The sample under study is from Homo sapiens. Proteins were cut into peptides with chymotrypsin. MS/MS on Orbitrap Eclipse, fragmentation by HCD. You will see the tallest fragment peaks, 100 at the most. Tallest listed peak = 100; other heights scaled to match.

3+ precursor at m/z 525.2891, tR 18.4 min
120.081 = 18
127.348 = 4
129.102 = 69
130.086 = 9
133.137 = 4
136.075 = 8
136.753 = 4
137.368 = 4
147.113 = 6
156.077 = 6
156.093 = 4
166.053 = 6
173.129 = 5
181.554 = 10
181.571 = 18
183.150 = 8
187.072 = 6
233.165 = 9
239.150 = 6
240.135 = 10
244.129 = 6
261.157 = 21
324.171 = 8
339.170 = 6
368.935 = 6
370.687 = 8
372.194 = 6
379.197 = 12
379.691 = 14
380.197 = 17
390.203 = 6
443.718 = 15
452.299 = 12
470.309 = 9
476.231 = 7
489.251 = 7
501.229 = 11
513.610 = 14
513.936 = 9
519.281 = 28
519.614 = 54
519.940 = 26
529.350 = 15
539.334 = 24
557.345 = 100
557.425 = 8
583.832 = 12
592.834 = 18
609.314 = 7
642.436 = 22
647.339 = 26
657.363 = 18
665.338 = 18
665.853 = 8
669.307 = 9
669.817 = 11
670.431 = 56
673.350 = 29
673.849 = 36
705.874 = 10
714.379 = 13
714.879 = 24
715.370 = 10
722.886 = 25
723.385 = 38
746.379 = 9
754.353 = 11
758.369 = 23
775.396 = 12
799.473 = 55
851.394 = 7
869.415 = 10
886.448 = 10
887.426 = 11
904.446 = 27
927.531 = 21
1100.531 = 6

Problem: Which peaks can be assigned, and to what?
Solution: b5 = 557.345; y1-H2O = 129.102; b6 = 670.431; b7 = 799.473; prec-NH3+++ = 519.614; prec-H2O+++ = 519.281; y7 = 904.446; y5 = 647.339; b5-H2O = 539.334; y6-NH3 = 758.369; a6 = 642.436; y2 = 261.157; b8 = 927.531; b11++ = 657.363; b10++ = 592.834; y7-H2O++ = 443.718; a5 = 529.350; y6-NH3++ = 379.691; b12++ = 714.379; y6-H2O++ = 379.197; b4-H2O = 452.299; y6 = 775.396; b10-H2O++ = 583.832; y4-H2O = 501.229; y7-NH3 = 887.426; b12-NH3++ = 705.874; y7-H2O = 886.448; y1-NH3 = 130.086; b4 = 470.309; y5++ = 324.171; y3-H2O = 372.194; y1 = 147.113; y3 = 390.203; y2-NH3 = 244.129

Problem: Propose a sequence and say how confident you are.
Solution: RIISSIEQKEENK
ID confidence: very high, 99%
Alternatives: none found

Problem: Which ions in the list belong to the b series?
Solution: b4, b5, b6, b7, b8, b10, b11 and b12.

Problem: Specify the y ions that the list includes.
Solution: y1, y2, y3, y5, y6 and y7.